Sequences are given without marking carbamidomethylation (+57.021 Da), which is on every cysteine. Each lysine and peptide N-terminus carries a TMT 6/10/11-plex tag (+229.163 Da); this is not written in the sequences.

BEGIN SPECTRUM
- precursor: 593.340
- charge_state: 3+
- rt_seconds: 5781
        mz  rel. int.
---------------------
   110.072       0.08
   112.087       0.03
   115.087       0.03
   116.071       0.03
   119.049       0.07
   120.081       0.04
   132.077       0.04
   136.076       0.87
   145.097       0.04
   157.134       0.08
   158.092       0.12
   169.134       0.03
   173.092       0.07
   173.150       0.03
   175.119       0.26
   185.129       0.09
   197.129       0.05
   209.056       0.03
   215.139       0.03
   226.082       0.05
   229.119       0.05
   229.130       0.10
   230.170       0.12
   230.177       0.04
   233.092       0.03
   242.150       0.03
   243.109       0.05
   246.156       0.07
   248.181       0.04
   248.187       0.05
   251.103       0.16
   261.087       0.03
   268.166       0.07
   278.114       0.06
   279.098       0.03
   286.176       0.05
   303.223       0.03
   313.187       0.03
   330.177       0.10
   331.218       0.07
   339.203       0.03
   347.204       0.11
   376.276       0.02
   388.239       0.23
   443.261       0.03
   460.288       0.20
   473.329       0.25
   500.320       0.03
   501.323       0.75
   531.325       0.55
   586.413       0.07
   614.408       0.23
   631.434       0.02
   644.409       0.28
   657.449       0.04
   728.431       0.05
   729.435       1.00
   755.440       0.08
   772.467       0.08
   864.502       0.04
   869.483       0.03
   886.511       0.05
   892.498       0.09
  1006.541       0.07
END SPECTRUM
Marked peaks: 729.435 -> b5 | 136.076 -> imm Y | 501.323 -> b3 | 531.325 -> y5 | 644.409 -> y6 | 175.119 -> y1 | 473.329 -> a3 | 614.408 -> b4 | 388.239 -> b2 | 460.288 -> y4 | 251.103 -> internal-DY-CO | 230.170 -> whole tag | 158.092 -> y1-NH3 | 347.204 -> y3 | 330.177 -> y3-NH3 | 229.130 -> y2-NH3 | 892.498 -> b6 | 185.129 -> internal-LA | 772.467 -> y7 | 157.134 -> internal-LA-CO | 755.440 -> y7-NH3 | 331.218 -> b1 | 173.092 -> internal-TA | 268.166 -> internal-ALT-H2O | 586.413 -> a4 | 1006.541 -> b7 | 246.156 -> y2 | 278.114 -> internal-YN | 243.109 -> internal-NQ | 886.511 -> y8 | 286.176 -> internal-ALT | 229.119 -> internal-ID | 197.129 -> internal-LT-H2O | 864.502 -> a6 | 145.097 -> internal-TA-CO | 443.261 -> y4-NH3 | 279.098 -> internal-DY | 112.087 -> imm R-NH3 | 313.187 -> internal-QLA | 303.223 -> a1 | 242.150 -> internal-QL | 869.483 -> y8-NH3 | 215.139 -> internal-LT
Leading candidate: TGLIDYNQLALTAR
Certainty: 99%
Could also be: none
PTMs: only the fixed ones; Molecular formula: C76[13C]4H133N20[15N]O24; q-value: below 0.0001; From protein: Serine hydroxymethyltransferase, mitochondrial (SHMT2, P34897); Protein positions: 201-214; Protein's organism: Homo sapiens; Precursor neutral mass: 1776.998 Da; Residues the ladder does not order: none

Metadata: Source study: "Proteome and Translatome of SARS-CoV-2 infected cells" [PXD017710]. The biological material was derived from Homo sapiens. Experimental condition: run type: fraction series; material: cells; fraction: 6. For digestion, trypsin was used. How were the spectra acquired? On Q Exactive HF, using HCD.